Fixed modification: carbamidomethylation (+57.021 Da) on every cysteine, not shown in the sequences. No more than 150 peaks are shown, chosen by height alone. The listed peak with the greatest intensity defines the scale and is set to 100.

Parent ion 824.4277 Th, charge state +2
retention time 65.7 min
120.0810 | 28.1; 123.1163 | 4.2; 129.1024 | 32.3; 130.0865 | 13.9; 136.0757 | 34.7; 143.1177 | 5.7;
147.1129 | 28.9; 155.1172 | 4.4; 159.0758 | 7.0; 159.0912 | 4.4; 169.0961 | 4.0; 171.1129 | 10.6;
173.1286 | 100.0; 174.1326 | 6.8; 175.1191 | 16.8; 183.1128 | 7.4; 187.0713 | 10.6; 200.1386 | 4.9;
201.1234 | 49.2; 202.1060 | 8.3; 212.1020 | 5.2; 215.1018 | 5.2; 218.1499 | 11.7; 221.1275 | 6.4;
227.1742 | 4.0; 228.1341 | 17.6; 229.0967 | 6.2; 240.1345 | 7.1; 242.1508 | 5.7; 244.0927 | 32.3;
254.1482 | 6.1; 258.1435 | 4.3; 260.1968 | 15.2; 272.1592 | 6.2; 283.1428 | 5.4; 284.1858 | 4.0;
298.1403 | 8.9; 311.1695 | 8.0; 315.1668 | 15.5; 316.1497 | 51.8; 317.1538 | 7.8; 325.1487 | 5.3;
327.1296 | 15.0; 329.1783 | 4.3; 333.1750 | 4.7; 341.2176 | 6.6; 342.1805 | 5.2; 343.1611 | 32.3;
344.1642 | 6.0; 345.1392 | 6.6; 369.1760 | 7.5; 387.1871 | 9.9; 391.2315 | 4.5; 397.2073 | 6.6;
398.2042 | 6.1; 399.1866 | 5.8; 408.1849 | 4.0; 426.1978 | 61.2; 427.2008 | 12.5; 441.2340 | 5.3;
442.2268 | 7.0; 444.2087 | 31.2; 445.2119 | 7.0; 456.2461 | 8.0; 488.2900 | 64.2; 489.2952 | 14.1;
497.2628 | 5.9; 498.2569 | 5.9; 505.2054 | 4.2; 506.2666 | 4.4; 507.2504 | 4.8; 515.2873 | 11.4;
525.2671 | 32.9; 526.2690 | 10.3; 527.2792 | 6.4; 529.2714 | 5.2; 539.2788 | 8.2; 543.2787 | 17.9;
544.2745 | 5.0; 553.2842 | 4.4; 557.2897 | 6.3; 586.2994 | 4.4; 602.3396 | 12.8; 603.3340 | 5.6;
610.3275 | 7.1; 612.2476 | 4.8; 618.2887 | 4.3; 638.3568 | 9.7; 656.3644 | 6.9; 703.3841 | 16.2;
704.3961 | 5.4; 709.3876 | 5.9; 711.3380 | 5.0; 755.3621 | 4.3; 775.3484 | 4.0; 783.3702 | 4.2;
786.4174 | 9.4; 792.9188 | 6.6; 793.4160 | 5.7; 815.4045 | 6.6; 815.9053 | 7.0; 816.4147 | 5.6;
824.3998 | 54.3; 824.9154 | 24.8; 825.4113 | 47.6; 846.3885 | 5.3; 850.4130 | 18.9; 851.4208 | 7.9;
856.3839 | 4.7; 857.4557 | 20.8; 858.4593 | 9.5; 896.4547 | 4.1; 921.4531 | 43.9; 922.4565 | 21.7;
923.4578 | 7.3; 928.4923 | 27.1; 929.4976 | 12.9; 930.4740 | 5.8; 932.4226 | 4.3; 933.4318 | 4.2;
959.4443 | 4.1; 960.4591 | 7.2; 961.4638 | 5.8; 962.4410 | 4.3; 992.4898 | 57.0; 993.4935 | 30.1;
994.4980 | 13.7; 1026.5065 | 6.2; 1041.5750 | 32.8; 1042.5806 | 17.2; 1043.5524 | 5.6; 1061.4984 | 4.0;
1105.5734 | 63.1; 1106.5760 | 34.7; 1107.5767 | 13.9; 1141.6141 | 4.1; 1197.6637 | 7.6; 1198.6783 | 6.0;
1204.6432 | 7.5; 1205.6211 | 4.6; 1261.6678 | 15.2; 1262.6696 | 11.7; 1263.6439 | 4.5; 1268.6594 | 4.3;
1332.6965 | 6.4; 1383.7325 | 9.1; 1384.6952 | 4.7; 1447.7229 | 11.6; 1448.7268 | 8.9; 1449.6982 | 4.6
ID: TVDAGVLAAM(ox)TNPMLK, 99%
Modified residues: oxidation on M10 | Monoisotopic mass: 1646.8372 Da | Explained intensity: 65% | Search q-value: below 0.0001 | Residues the ladder does not order: T1-V2, T11-N12, P13-M14
Fragment matches: {"173.1286": "a2", "488.2900": "y4", "1105.5734": "y10", "426.1978": "b5-H2O", "992.4898": "y9", "316.1497": "b3", "201.1234": "b2", "921.4531": "y8", "1106.5760": "y10 M+1", "525.2671": "b6-H2O", "1041.5750": "y10-CH4SO", "244.0927": "int DAG", "129.1024": "y1-H2O", "343.1611": "int VDAG", "444.2087": "b5", "993.4935": "y9 M+1", "147.1129": "y1", "928.4923": "y9-CH4SO", "922.4565": "y8 M+1", "857.4557": "y8-CH4SO", "850.4130": "y7", "543.2787": "b6", "228.1341": "int AGV", "1042.5806": "y10-CH4SO M+1", "703.3841": "y6", "1261.6678": "y12", "260.1968": "y2", "489.2952": "y4 M+1", "1107.5767": "y10 M+2", "130.0865": "y1-NH3", "994.4980": "y9 M+2", "929.4976": "y9-CH4SO M+1", "427.2008": "b5-H2O M+1", "1262.6696": "y12 M+1", "1447.7229": "y14", "187.0713": "int DA", "526.2690": "b6-H2O M+1", "387.1871": "b4", "638.3568": "b7-H2O", "858.4593": "y8-CH4SO M+1", "786.4174": "y7-CH4SO", "1383.7325": "y14-CH4SO", "1448.7268": "y14 M+1", "298.1403": "b3-H2O", "851.4208": "y7 M+1", "317.1538": "b3 M+1", "1197.6637": "y12-CH4SO", "1204.6432": "y11", "369.1760": "b4-H2O", "183.1128": "b2-H2O", "923.4578": "y8 M+2", "445.2119": "b5 M+1", "159.0758": "int DA-CO", "656.3644": "b7", "174.1326": "a2 M+1", "341.2176": "int AGVL", "1332.6965": "y13", "344.1642": "int VDAG M+1", "709.3876": "b8-H2O", "215.1018": "int VD", "212.1020": "int NP"}

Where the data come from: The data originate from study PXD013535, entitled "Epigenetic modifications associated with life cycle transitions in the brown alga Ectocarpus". The biological source of the sample is Ectocarpus siliculosus. Digestion protease: trypsin. Data were collected with HCD fragmentation on Q Exactive HF-X.